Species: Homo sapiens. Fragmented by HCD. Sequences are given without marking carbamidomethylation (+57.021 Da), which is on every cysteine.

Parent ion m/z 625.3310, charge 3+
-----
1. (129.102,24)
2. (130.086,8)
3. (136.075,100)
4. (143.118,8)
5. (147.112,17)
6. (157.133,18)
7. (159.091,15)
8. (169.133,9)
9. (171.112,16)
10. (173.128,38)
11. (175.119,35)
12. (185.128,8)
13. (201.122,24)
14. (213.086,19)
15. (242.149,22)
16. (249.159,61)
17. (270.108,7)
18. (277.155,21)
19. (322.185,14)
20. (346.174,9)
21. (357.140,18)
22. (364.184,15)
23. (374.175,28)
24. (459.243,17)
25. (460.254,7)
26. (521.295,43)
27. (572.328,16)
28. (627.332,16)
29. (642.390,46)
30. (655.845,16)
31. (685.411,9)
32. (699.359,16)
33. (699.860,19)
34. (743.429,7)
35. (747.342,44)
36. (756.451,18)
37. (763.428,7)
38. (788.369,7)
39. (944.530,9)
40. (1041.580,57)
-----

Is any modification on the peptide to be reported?
No, nothing to report.

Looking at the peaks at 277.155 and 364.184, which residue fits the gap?
Delta = 87.029; match: serine (S) (residue mass 87.032).

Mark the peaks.
175.119	y1 +R
322.185	y2 +F
459.243	y3 +H
572.328	y4 +L
685.411	y5 +I
756.451	y6 +A
944.530	y8 +ST
1041.580	y9 +P
521.295	y9^2
627.332	y11^2 +PD
655.845	y12^2 +G
699.359	y13^2 +S
277.155	b2 +LY
364.184	b3 +S
346.174	b3-H2O
249.159	a2
157.133	int AI-CO
173.128	int SL-CO
185.128	int AI
201.122	int SL
213.086	int PD
270.108	int GPD
357.140	int SGPD
136.075	imm Y
699.860	y13^2+i

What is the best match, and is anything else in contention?
LYSLSGPDPSTAILHFR
ID confidence: firm, 99%
Alternative assignments: -

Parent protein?
Microsomal glutathione S-transferase 1 (MGST1, P10620), residues 92 to 108.